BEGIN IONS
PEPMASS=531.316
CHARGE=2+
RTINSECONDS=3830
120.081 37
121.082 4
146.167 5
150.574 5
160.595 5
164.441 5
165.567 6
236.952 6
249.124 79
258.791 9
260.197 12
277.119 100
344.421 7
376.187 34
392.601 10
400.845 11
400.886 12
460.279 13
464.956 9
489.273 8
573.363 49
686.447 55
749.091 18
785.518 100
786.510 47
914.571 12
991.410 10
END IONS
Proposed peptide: FQ(deam)VLLAELK (prob. 99%)
Molecular formula: C51H84N10O14 | Theoretical neutral mass: 1060.6168 Da | Protein: COMM domain-containing protein 4 (COMMD4, Q9H0A8) | Protein positions: 181-189 | Species: Homo sapiens | Precursor neutral mass: 1060.617 Da
Fragment matches: imm F (120.081), a2 (249.124), y2 (260.197), b2 (277.119), b3 (376.187), y4 (460.279), b4 (489.273), y5 (573.363), y6 (686.447), y7 (785.518)

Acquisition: organism=Homo sapiens. Proteins were subjected to digestion with trypsin. Fragmentation | HCD.